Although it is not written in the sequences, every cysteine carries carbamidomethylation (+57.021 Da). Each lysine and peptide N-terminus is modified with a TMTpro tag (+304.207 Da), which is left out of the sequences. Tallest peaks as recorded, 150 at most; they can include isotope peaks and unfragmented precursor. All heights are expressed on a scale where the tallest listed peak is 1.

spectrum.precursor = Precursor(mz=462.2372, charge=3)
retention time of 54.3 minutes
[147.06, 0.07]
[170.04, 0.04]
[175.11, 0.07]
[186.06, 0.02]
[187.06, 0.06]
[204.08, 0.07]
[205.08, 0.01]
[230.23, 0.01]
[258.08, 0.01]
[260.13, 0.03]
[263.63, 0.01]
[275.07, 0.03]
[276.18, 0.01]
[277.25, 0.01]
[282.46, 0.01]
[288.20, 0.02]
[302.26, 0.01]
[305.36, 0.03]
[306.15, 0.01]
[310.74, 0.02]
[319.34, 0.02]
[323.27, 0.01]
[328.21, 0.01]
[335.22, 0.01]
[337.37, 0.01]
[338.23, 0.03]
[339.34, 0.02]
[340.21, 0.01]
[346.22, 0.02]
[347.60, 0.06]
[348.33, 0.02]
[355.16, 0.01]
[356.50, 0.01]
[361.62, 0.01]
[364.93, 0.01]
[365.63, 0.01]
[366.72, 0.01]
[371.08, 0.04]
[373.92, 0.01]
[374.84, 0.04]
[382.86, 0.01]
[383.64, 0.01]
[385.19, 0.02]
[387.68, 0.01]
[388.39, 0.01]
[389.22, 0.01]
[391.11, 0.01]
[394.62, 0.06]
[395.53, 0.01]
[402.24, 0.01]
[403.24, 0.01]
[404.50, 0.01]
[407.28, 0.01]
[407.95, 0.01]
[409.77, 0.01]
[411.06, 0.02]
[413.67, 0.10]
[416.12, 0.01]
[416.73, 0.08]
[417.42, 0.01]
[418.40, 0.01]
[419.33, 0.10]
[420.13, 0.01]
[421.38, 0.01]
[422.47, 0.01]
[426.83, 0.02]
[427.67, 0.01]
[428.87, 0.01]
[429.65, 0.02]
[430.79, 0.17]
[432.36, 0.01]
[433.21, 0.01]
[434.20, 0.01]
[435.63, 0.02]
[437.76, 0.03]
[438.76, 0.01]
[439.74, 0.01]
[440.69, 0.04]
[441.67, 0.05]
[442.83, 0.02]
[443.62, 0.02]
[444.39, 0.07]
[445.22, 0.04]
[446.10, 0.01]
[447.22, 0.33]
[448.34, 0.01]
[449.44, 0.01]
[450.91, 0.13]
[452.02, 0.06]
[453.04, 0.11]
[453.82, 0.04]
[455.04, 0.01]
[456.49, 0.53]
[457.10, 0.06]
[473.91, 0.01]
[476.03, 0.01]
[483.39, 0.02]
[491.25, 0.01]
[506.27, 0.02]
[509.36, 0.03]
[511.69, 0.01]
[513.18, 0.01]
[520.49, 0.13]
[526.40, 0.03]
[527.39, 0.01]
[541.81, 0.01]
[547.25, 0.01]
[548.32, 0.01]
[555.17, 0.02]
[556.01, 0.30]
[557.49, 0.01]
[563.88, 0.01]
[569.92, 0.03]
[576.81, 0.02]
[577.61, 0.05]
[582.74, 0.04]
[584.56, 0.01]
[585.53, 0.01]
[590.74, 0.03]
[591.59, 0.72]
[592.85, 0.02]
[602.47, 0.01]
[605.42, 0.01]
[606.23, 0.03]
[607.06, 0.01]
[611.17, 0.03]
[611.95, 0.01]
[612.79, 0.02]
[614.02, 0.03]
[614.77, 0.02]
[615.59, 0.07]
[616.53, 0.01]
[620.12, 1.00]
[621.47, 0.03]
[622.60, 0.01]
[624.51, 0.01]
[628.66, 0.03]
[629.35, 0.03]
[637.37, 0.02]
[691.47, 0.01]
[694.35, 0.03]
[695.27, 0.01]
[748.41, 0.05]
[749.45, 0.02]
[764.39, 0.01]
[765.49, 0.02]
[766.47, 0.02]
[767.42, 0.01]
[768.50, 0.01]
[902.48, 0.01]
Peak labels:
mz,ion
147.06,y1 +Q
204.08,y2 +G
275.07,y3 +A
310.74,y6++ +HHA
509.36,b2 +FG
637.37,b3 +Q
694.35,b4 +G
520.49,b7++ +AHH
556.01,b8++ +A
591.59,b9++ +A
413.67,b10+++ +G
620.12,b10++ or y6
456.49,prec-H2O+++
695.27,b4 iso1
Assignment: FGQGAHHAAGQ (firm, 99%)
Modified residues: only the fixed ones; Chemical formula: C54[13C]7H90N18[15N]2O17; Theoretical neutral mass: 1383.6968 Da; Mass error: -5.1 ppm

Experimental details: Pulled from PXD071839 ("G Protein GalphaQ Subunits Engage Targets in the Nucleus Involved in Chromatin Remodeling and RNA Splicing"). Species sampled: Homo sapiens. Conditions of this sample: strain: HEK293A; material: cells; extract: streptavidin pulldown of biotinylated proteins; multiplexed conditions: Galphaq(Q209L)-TurboID, Galphaq(wild type)-TurboID, TurboID-CaaX control. The sample was digested using trypsin. Acquisition details: instrument Orbitrap Fusion, fragmentation CID. Fragments were measured at unit resolution, so match them within 0.5 m/z.